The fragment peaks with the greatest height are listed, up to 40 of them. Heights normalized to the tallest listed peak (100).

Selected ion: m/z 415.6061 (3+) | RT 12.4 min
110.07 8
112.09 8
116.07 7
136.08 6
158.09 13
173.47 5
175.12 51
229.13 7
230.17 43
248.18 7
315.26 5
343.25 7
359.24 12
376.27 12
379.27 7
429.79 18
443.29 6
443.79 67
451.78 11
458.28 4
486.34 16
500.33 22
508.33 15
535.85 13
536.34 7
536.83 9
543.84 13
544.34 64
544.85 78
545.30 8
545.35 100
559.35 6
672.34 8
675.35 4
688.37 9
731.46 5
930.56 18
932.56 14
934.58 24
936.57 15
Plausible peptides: {"[TMT6plex]-LK[TMT6plex]GEIAR": "99%"}
Modifications: a TMT 6/10/11-plex tag on the N-terminus and a TMT 6/10/11-plex tag on K2
Formula: C50[13C]8H103N13[15N]2O14
Error: -4.3 ppm
Explained intensity: 37%
Bond coverage: 6 of 6
Source protein: Uncharacterized protein (CTHT_0033260, G0S5K3)
Residues: 718-724
Taxon: Chaetomium thermophilum
Observed mass: 1243.796 Da
Residues the ladder does not order: none
Assignments: imm(R-NH3) 112.09, y1-NH3 158.09, y1 175.12, y2-NH3 229.13, tag ion 230.17, a1 315.26, b1 343.25, y3 359.24, b3^2 379.27, b4^2 443.79, y6^2 451.78, b5^2 500.33, b6^2 535.85, y5 545.30

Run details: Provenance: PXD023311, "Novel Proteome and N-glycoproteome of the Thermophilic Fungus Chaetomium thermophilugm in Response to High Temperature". The sample is from Thermochaetoides thermophila. Experimental condition: strain: CGMCC 3.17990; material: mycelium; medium: CCM medium; time: 3 days growth; temperature: 30, 50 and 55 °C mixed in one TMT set; fraction: 2. Protein cleavage by trypsin. Recorded with HCD fragmentation (instrument: Q Exactive Plus).